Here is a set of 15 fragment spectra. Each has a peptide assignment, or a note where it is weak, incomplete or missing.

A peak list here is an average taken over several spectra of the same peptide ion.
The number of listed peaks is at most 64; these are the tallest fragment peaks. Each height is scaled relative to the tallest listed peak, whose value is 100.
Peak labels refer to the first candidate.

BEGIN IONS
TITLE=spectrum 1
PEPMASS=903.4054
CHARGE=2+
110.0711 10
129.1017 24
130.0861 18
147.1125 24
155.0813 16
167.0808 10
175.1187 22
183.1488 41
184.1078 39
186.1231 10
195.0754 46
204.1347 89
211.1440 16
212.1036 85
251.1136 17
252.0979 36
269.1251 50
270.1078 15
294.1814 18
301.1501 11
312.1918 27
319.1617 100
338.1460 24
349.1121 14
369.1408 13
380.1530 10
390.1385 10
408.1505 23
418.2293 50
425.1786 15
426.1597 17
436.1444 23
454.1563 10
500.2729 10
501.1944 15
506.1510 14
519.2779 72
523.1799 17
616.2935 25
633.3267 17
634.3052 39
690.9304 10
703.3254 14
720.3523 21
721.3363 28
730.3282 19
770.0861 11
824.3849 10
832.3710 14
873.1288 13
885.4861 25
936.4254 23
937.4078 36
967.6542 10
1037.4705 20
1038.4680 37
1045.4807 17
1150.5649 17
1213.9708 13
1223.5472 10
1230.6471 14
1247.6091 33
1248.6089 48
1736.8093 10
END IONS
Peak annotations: y1 +K 147.1125; y2 +G 204.1347; y3 +D 319.1617; y4 +V 418.2293; y5 +T 519.2779; y6 +N(deam) 634.3052; y7 +S 721.3363; y9 +SE 937.4078; y10 +T 1038.4680; y12 +PI 1248.6089; b2 +NP 212.1036; b3 +G 269.1251; y1-18 129.1017; y1-17 130.0861; y2-18 186.1231; y3-18 301.1501; y6-18 616.2935; y7-18 703.3254; y8-18 832.3710; b2-17 195.0754; b3-18 251.1136; b3-17 252.0979; b5-17 454.1563; a2 184.1078; internal PG 155.0813; internal PI-28 183.1488; internal PI 211.1440; internal PGN(deam) 270.1078; internal PIT-18 294.1814; internal PIT 312.1918
Candidate: NPGN(deam)SSPITSESN(deam)TVDGK
Conf.: 95%
Modified residues: deamidation on N4 and deamidation on N13 | Taxon: Escherichia coli | Residues the ladder does not order: N1-P2, N4-S6, P7-I8, S10-E11

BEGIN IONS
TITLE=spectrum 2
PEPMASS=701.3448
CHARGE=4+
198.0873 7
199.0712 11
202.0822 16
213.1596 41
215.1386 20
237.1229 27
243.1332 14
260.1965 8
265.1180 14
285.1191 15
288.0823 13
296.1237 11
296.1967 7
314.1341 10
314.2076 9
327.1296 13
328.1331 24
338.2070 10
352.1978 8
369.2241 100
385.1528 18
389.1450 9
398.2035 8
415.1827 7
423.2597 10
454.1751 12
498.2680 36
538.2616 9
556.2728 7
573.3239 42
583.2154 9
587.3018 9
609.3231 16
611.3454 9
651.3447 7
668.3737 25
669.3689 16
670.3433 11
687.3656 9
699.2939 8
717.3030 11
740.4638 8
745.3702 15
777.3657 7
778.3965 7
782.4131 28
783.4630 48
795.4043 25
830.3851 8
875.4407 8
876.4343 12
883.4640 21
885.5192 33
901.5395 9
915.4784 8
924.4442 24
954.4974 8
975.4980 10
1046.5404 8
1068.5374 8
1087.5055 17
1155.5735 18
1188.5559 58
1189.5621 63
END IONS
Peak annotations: y3 +PPR 369.2241; y4 +E 498.2680; y5 +I 611.3454; y6 +G 668.3737; y7 +N 782.4131; y8 +T 883.4640; y9 +A 954.4974; y10 +N 1068.5374; y11 +S 1155.5735; b2 +NS 202.0822; b7 687.3656; y3-17 352.1978; y6-17 651.3447; b3-18 285.1191; b4-18 398.2035; b6-18 556.2728; b7-17 670.3433; internal PSE-18 296.1237; internal PSE 314.1341; internal PSET 415.1827; y6+i 669.3689
Candidate: NSTLSALMPSETSSQISNATNGIEPPR
Conf.: 90%
Modified residues: none | Taxon: Escherichia coli | Residues the ladder does not order: N1-S2, T3-L7, M8-I16, P25-R27

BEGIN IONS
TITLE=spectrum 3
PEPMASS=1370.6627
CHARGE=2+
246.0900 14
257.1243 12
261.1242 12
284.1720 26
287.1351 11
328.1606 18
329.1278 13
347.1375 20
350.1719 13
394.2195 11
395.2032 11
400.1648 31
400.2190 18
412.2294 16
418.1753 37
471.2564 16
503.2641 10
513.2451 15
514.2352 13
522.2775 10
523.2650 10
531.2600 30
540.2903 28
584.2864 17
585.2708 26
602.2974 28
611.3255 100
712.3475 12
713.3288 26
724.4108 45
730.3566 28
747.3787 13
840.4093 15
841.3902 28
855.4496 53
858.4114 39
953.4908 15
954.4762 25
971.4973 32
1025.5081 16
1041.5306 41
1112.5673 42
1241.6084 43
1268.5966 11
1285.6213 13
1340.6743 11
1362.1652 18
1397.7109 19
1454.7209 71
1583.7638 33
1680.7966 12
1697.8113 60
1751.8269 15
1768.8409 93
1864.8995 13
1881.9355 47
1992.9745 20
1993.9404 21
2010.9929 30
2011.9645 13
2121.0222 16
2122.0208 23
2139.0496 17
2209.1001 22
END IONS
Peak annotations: y2 +HK 284.1720; y3 +Q 412.2294; y4 +Q 540.2903; y5 +A 611.3255; y6 +I 724.4108; y7 +M 855.4496; y8 +W 1041.5306; y9 +A 1112.5673; y10 +E 1241.6084; y11 +V 1340.6743; y12 +G 1397.7109; y13 +G 1454.7209; y14 +E 1583.7638; b2 +MN 246.0900; b3 +T 347.1375; b4 +A 418.1753; b5 +L 531.2600; b6 +A 602.2974; b7 +Q 730.3566; b8 +Q 858.4114; b9 +I 971.4973; y3-18 394.2195; y3-17 395.2032; y4-18 522.2775; y4-17 523.2650; y16-18 1751.8269; y17-18 1864.8995; y18-18 1992.9745; y18-17 1993.9404; y19-18 2121.0222; y19-17 2122.0208; b3-18 329.1278; b4-18 400.1648; b5-18 513.2451; b5-17 514.2352; b6-18 584.2864; b6-17 585.2708; b7-18 712.3475; b7-17 713.3288; b8-18 840.4093; b8-17 841.3902; b9-18 953.4908; b9-17 954.4762; b10-17 1025.5081; b12-18 1268.5966; a5 503.2641; internal QQ 257.1243; internal NTA 287.1351; internal AQQ 328.1606; internal NTAL 400.2190
Candidate: MNTALAQQIAN(deam)EGGVEAWMIAQQHK
Conf.: 99%
Modified residues: deamidation on N11 | Taxon: Escherichia coli | Residues the ladder does not order: M1-N2, A10-N11, H24-K25

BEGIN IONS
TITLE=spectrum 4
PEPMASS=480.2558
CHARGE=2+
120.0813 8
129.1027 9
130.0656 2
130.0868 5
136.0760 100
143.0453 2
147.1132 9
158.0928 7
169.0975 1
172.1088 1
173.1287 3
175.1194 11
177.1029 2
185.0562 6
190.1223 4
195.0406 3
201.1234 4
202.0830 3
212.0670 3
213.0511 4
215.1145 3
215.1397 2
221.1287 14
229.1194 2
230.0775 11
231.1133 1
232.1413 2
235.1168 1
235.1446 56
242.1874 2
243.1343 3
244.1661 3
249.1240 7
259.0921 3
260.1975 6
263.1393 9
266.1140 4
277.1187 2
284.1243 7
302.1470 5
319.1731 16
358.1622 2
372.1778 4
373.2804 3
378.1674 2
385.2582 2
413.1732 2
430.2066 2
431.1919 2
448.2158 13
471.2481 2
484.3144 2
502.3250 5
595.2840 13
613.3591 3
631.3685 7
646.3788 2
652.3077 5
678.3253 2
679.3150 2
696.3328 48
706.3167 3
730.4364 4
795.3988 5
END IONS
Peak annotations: y1 +K 147.1132; y2 +L 260.1975; y3 +L 373.2804; y4 +E 502.3250; y5 +E 631.3685; y6 +V 730.4364; b2 +NN(deam) 230.0775; y1-18 129.1027; y1-17 130.0868; y2-18 242.1874; y4-18 484.3144; y5-18 613.3591; b2-18 212.0670; b2-17 213.0511; a2 202.0830; precursor-18^2 471.2481
Candidate: NN(deam)VEELLK
Conf.: 60%
Next best: N(deam)NVEELLK (confidence 25%)
Positional isomers that this scan does not fully resolve.
Taxon: Escherichia coli

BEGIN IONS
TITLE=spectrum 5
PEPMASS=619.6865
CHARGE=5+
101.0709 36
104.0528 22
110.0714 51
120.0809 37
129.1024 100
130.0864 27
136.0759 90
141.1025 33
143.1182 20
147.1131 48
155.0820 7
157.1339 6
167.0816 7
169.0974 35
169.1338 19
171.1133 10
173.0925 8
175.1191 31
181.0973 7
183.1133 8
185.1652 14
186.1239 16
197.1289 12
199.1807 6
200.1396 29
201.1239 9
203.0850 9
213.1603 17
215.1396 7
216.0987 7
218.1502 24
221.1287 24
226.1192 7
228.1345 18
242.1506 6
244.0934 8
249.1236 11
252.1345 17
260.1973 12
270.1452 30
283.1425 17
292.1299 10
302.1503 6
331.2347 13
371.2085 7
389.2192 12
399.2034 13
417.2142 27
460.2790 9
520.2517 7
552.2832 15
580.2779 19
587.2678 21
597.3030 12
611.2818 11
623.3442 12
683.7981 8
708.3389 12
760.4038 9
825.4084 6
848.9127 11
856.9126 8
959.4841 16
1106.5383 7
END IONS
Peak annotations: y1 +K 147.1131; y2 +A 218.1502; y3 +L 331.2347; y4 +E 460.2790; y5 +Y 623.3442; y6 +H 760.4038; y9 +SQM 1106.5383; y15^2 848.9127; b2 +PA 169.0974; b3 +T 270.1452; b4 +F 417.2142; b5 +Y 580.2779; b6 +Q 708.3389; y1-18 129.1024; y1-17 130.0864; y2-18 200.1396; y2-17 201.1239; b3-18 252.1345; b4-18 399.2034; a2 141.1025; a3 242.1506; a4 389.2192; a5 552.2832; internal AT-18 155.0820; internal PV-28 169.1338; internal AT 173.0925; internal GK 186.1239; internal PV 197.1289; internal SQ 216.0987; internal TF-28 221.1287; internal QD 244.0934; internal TF 249.1236; internal YQ 292.1299; internal PVEGH 520.2517; imm(Q) 101.0709; imm(M) 104.0528; imm(H) 110.0714; imm(F) 120.0809; imm(Y) 136.0759
Candidate: PATFYQM(ox)QDN(deam)GKPVEGHASQMHYELAK
Conf.: 80%
Next best: PATFYQMQDN(deam)GKPVEGHASQM(ox)HYELAK (confidence 20%)
Positional isomers that this scan does not fully resolve.
Taxon: Escherichia coli

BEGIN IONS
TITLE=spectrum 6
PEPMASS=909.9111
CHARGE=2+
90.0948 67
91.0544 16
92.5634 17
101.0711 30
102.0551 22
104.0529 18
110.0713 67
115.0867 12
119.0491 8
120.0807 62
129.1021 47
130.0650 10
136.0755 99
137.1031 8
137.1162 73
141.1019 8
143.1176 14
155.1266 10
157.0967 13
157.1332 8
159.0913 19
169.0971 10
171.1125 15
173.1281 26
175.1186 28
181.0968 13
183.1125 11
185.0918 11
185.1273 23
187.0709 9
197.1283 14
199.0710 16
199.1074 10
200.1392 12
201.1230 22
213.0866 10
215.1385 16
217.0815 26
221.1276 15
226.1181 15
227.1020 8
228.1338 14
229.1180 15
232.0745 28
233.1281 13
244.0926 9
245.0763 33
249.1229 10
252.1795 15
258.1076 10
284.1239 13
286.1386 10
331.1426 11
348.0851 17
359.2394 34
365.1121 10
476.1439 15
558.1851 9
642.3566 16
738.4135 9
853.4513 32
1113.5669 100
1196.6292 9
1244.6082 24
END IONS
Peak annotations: y1 +R 175.1186; y3 +IA 359.2394; y6 +PAD 642.3566; y8 +PN 853.4513; y10 +PY 1113.5669; y11 +M 1244.6082; b2 +N(deam)E 245.0763; b3 +C 348.0851; b4 +Q 476.1439; b5-17 558.1851; a2 217.0815; internal PAD 284.1239; internal CQV 331.1426; imm(Q) 101.0711; imm(E) 102.0551; imm(M) 104.0529; imm(Y) 136.0755
Candidate: N(deam)ECQVMPYPNPADIAR
Conf.: 99%
Modified residues: deamidation on N1 | Taxon: Escherichia coli | Residues the ladder does not order: N1-E2, P7-Y8, P9-N10, P11-D13, I14-A15

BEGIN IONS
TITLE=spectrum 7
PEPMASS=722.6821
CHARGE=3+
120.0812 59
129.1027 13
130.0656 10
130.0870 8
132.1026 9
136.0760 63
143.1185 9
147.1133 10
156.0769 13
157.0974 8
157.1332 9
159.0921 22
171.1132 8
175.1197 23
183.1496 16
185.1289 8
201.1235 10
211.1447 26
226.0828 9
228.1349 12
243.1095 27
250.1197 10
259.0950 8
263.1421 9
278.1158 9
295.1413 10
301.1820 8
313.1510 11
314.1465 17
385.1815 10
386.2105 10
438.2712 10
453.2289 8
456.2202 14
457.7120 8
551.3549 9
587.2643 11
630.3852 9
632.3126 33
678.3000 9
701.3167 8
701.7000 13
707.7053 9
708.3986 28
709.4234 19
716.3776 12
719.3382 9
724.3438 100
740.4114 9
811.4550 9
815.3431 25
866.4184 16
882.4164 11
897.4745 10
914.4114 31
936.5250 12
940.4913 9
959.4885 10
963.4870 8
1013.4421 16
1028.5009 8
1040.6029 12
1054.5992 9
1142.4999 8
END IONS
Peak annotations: y1 +L 132.1026; y2 +M 263.1421; y6 632.3126; y7 +S 719.3382; b2 +NQ 243.1095; b3 +A 314.1465; b4 +A 385.1815; b5 +A 456.2202; b6 +M 587.2643; b8 +GG 701.3167; b9 +N 815.3431; b10 +V 914.4114; b2-17 226.0828; internal PSQ-18 295.1413; internal PSQ 313.1510; imm(Y) 136.0760
Candidate: NQAAAMGGNVIYGISSPSQGML
Conf.: 99%
Modified residues: none | Taxon: Escherichia coli | Residues the ladder does not order: N1-Q2, I11-S15, P17-G20

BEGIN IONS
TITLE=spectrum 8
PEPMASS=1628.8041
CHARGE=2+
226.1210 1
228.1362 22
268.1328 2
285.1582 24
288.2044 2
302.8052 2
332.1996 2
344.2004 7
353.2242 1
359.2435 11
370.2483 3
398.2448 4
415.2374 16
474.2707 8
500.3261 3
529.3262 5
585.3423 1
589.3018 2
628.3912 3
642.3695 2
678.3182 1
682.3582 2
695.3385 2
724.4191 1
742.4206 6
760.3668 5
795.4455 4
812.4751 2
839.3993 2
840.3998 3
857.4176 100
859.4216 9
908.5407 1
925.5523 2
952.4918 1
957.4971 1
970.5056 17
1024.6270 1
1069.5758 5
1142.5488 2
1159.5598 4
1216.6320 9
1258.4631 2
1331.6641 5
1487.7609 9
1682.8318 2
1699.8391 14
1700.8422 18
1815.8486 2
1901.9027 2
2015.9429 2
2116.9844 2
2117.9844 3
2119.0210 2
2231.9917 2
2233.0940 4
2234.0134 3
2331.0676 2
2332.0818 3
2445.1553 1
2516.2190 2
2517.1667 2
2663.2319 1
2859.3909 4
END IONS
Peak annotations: y2 +IR 288.2044; y3 +A 359.2435; y4 +D 474.2707; y5 +D 589.3018; y7 +GN 760.3668; y8 +P 857.4176; y9 +I 970.5056; y10 +V 1069.5758; y11 +F 1216.6320; y12 +D 1331.6641; y14 +GV 1487.7609; y16 +PD 1699.8391; y18 +SD 1901.9027; y20 +TN(deam) 2117.9844; y22 +VD 2332.0818; y23 +I 2445.1553; y24 +A 2516.2190; y25 +F 2663.2319; y27 +PV 2859.3909; b2 +NL 228.1362; b3 +G 285.1582; b4 +I 398.2448; b8 812.4751; b9 +I 925.5523; b10 +V 1024.6270; y8-18 839.3993; y8-17 840.3998; y9-18 952.4918; y16-17 1682.8318; b3-17 268.1328; b7-17 724.4191; b8-17 795.4455; b9-17 908.5407; a4 370.2483; internal FAI 332.1996; internal PVF 344.2004; internal PVFA 415.2374; y16+i 1700.8422; y20+i 2119.0210
Candidate: NLGIPVFAIVDTN(deam)SDPDGVDFVIPGNDDAIR
Conf.: 99%
Modified residues: deamidation on N13 | Taxon: Escherichia coli | Residues the ladder does not order: N1-L2, P5-V6, T12-N13, S14-D15, P16-D17, G18-V19, G25-N26, I30-R31

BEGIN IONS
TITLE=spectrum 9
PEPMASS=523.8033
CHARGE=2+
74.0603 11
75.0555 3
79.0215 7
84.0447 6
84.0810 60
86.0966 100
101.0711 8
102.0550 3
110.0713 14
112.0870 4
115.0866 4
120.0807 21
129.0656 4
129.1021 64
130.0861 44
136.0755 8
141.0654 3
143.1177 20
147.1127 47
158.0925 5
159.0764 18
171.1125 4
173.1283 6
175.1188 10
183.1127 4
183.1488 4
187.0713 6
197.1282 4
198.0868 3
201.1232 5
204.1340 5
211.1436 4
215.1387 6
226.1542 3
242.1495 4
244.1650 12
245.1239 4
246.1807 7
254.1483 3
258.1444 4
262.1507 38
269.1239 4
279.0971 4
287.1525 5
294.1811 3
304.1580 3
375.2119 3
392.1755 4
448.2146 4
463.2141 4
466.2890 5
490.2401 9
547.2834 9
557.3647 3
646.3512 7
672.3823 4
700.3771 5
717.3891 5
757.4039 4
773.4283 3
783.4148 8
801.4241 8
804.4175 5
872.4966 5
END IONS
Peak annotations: y1 +K 147.1127; y2 +V 246.1807; y5 +PLT 557.3647; y8^2 +AFR 466.2890; b2 +N(deam)A 187.0713; b4 +FR 490.2401; b6 +PL 700.3771; b7 +T 801.4241; y1-18 129.1021; y1-17 130.0861; b7-18 783.4148; a2 159.0764; a6 672.3823; a7 773.4283; internal AFR 375.2119; imm(T) 74.0603; imm(K-17) 84.0810; imm(L/I) 86.0966; imm(R-17) 112.0870; imm(F) 120.0807
Candidate: N(deam)AFRPLTVK
Conf.: 99%
Modified residues: deamidation on N1 | Taxon: Escherichia coli | Residues the ladder does not order: F3-R4, P5-L6

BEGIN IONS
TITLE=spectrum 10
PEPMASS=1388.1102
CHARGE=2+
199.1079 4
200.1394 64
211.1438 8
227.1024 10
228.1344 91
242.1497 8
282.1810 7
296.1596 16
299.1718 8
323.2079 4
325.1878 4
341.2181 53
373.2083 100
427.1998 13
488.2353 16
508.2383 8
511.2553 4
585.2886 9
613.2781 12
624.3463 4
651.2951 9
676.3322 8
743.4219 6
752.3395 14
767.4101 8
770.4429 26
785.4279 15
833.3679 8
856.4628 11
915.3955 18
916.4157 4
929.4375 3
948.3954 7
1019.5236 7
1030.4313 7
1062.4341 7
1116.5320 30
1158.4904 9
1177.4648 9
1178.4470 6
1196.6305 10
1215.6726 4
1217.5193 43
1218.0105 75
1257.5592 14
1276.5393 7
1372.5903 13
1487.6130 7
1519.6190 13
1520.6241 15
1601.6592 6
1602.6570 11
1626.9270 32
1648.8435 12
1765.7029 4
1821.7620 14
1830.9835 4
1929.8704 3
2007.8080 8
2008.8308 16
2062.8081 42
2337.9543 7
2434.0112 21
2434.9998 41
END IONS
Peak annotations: y3 +PEK 373.2083; y4 +D 488.2353; y5 +Y 651.2951; y6 +T 752.3395; y7 +Y 915.3955; y8 +D 1030.4313; y9 +Q 1158.4904; y10 +V 1257.5592; y11 +D 1372.5903; y12 +D 1487.6130; y13 +N(deam) 1602.6570; y14 +Y 1765.7029; y16 +WG 2008.8308; y19 +PTM 2337.9543; y20 +P 2434.9998; y20^2 1218.0105; b2 +NL 228.1344; b3 +I 341.2181; b7 767.4101; b3-18 323.2079; a2 200.1394; internal PT 199.1079; internal IP 211.1438; internal PE 227.1024; internal PPT 296.1596; internal PPTM 427.1998; internal PPTMW 613.2781
Candidate: NLIPPTMWGYN(deam)DDVQDYTYDPEK
Conf.: 99%
Modified residues: deamidation on N11 | Taxon: Escherichia coli | Residues the ladder does not order: N1-L2, P5-M7, W8-G9, P21-K23

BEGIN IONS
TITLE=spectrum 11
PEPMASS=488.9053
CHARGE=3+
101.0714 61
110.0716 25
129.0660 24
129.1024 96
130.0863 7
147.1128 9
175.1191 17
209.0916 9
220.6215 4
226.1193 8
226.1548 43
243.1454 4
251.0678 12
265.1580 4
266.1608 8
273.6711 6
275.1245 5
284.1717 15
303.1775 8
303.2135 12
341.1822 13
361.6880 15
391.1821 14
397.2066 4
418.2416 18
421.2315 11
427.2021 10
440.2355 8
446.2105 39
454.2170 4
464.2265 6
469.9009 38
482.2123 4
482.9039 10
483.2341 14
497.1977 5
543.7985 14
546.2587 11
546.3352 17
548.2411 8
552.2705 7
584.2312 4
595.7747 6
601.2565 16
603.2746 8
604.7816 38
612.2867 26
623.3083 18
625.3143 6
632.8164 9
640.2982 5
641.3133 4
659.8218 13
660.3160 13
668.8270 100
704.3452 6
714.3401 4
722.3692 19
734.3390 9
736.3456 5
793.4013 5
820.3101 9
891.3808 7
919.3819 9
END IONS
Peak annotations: y1 +K 147.1128; y2 +H 284.1717; y3 +H 421.2315; y4 +M 552.2705; y5 +A 623.3083; b2 +NK 243.1454; b5 +QN(deam)D 601.2565; b6 +L 714.3401; y1-18 129.1024; y1-17 130.0863; y2-18 266.1608; y6-17 734.3390; y10-17^2 603.2746; b2-17 226.1193; b5-17 584.2312; precursor-18^3 482.9039; precursor-17^3 483.2341; imm(Q) 101.0714; imm(H) 110.0716
Candidate: NKQN(deam)DLQAMHHK
Conf.: 65%
Next best: N(deam)KQNDLQAMHHK (confidence 30%)
Positional isomers that this scan does not fully resolve.
Taxon: Escherichia coli

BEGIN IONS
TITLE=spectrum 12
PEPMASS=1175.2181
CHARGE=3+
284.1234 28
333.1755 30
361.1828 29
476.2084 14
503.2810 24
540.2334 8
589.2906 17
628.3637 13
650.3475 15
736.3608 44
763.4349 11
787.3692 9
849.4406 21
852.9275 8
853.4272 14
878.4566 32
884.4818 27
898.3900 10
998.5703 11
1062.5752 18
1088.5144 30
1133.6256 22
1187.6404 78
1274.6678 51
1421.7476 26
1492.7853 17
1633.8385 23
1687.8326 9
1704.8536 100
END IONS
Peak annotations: y3 +ADR 361.1828; y4 +D 476.2084; y5 +L 589.2906; y6 +F 736.3608; y7 +L 849.4406; y10 +PQL 1187.6404; y11 +S 1274.6678; y12 +F 1421.7476; y13 +A 1492.7853; y15 +PD 1704.8536; y15^2 852.9275; b8 898.3900; y15-17 1687.8326; internal PDA 284.1234; internal PESPE 540.2334; y15^2+i 853.4272
Candidate: NMPESPEIFEQAMSN(deam)LPDAFSPQLLFLDADR
Conf.: 85%
Next best: N(deam)MPESPEIFEQAMSNLPDAFSPQLLFLDADR (confidence 5%)
Positional isomers that this scan does not fully resolve.
Modified residues: deamidation on N15 | Taxon: Escherichia coli | Residues the ladder does not order: N1-I8, F9-L16, P17-D18, P22-L24, A29-R31

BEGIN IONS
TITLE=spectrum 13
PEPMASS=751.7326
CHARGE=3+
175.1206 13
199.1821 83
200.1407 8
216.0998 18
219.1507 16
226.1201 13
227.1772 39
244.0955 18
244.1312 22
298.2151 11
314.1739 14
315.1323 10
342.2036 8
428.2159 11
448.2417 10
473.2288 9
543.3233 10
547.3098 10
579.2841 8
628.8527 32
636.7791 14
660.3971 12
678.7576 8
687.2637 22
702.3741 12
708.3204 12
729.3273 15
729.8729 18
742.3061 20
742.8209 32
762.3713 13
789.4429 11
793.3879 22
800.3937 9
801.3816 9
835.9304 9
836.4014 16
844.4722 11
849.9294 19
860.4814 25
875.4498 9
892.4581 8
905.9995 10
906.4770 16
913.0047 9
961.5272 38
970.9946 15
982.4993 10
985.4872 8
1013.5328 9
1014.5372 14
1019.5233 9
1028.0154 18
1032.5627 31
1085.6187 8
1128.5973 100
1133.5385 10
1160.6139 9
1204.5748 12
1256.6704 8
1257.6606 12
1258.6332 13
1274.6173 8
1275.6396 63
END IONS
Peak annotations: y1 +R 175.1206; y7 800.3937; y9 +NA 985.4872; y17^2 905.9995; b2 +NT 216.0998
Candidate: NTNITGVIVN(deam)KLNAPVDEQGR
Conf.: 75%
Next best: NTN(deam)ITGVIVNKLNAPVDEQGR (confidence 5%); NTNITGVIVNKLN(deam)APVDEQGR (confidence 5%)
Positional isomers that this scan does not fully resolve.
Taxon: Escherichia coli

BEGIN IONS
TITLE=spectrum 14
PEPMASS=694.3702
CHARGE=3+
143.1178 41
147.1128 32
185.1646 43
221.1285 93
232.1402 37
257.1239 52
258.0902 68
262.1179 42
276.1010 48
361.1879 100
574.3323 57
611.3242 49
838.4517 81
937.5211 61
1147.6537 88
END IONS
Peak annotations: y2 +GR 232.1402; y7 838.4517; y8 +V 937.5211; y10 +PL 1147.6537; y10^2 574.3323; b3 +MSG 276.1010; b3-18 258.0902; internal NF 262.1179; internal NFV 361.1879
Candidate: MSGINFVANPLVN(deam)IHLQGR
Conf.: 80%
Next best: MSGINFVANPLVNIHLQ(deam)GR (confidence 5%)
Positional isomers that this scan does not fully resolve.
Taxon: Escherichia coli

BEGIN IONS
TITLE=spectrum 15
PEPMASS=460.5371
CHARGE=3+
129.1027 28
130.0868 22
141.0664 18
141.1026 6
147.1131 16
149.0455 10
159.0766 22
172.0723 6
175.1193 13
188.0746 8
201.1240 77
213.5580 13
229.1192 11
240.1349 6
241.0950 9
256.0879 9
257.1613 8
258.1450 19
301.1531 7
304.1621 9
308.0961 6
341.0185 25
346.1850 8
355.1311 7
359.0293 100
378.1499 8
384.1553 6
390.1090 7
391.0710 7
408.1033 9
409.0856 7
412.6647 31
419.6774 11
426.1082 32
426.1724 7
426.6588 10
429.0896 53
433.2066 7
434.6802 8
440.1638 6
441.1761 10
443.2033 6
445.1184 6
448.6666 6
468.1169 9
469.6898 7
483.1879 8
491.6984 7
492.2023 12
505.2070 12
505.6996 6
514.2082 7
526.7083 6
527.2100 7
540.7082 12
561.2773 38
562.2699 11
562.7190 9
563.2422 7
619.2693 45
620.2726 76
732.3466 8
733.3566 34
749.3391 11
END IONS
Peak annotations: y1 +R 175.1193; y3 +NG 346.1850; y5 +TN 561.2773; y7 +GM 749.3391; b2 +NG 172.0723; y4-17 443.2033; b3-18 241.0950
Candidate: NGSVSGEGMTNNGR
Conf.: 90%
Modified residues: none | Residues the ladder does not order: N1-G2, S3-E7, G8-M9, T10-N11, N12-G13

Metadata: The material is from Escherichia coli. The experiment used HCD for fragmentation.